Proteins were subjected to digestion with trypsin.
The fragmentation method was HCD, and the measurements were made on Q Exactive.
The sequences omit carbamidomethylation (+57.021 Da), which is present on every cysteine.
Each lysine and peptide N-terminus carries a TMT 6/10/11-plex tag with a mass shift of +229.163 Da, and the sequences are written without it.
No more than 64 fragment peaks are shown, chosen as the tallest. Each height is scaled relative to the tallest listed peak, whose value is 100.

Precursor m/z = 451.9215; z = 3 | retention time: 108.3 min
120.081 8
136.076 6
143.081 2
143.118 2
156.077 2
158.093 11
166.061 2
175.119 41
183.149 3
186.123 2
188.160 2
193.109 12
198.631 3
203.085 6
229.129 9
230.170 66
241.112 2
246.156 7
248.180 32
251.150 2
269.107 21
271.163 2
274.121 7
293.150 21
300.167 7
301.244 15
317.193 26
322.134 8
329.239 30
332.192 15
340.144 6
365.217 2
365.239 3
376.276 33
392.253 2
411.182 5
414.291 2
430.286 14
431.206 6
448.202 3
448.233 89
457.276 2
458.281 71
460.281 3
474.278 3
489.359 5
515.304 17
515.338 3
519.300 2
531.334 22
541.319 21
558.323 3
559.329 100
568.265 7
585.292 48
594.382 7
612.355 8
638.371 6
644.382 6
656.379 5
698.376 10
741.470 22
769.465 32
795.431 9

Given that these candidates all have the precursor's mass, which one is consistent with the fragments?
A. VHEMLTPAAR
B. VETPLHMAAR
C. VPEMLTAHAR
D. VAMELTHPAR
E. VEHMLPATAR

Chosen: B (VETPLHMAAR).

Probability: 0.99
Assignments: 143.08 = int AA; 158.09 = y1-NH3+; 175.12 = y1+; 203.09 = int MA; 229.13 = y2-NH3+; 230.17 = intact tag; 241.11 = int HM-CO; 246.16 = y2+; 251.15 = int LH; 269.11 = int HM; 274.12 = int MAA; 293.15 = y5++; 300.17 = y3-NH3+; 301.24 = a1+; 317.19 = y3+; 329.24 = b1+; 340.14 = int HMA; 411.18 = int HMAA; 430.29 = a2+; 431.21 = y4-NH3+; 448.23 = y4+; 458.28 = b2+; 531.33 = a3+; 541.32 = b3-H2O+; 559.33 = b3+; 568.27 = y5-NH3+; 585.29 = y5+; 638.37 = b4-H2O+; 656.38 = b4+; 698.38 = y6+; 741.47 = a5+; 769.47 = b5+; 795.43 = y7+